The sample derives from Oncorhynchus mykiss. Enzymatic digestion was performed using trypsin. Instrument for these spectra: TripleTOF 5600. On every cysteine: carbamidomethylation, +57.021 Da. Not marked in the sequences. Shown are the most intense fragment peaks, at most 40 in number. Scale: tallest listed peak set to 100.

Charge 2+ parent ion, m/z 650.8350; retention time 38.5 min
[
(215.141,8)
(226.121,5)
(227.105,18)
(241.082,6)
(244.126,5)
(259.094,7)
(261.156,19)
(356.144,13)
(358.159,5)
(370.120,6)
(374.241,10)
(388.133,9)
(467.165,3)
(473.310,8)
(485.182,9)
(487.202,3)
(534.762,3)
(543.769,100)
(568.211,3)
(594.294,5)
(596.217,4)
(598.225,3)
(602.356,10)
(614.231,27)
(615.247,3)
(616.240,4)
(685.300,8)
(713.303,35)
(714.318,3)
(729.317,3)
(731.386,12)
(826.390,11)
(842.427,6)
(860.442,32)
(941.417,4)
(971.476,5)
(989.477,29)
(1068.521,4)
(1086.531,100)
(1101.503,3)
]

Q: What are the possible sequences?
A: LTPEEEEVINK
Conf.: 0.99
Alternative assignments: -

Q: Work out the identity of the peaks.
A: 215.141 b2 | 227.105 internal-PE | 241.082 internal-EE-H2O | 244.126 y2-NH3 | 259.094 internal-EE | 261.156 y2 | 356.144 internal-PEE | 358.159 internal-EEV | 374.241 y3 | 388.133 internal-EEE | 473.310 y4 | 487.202 internal-EEEV | 534.762 y9-H2O++ | 543.769 y9++ | 594.294 y10++ | 602.356 y5 | 614.231 internal-PEEEE | 713.303 internal-PEEEEV | 731.386 y6 | 842.427 y7-H2O | 860.442 y7 | 971.476 y8-H2O | 989.477 y8 | 1068.521 y9-H2O | 1086.531 y9

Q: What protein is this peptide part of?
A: 40S ribosomal protein S8 (A0A8C7RB43), residues 165 to 175 (not unique: other genes encoding it, 4).

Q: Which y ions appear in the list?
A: y2, y3, y4, y5, y6, y7, y8, y9 and y10.

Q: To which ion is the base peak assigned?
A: That's y9 at m/z 1086.531, in other words the last 9 residues (PEEEEVINK), charge 1+.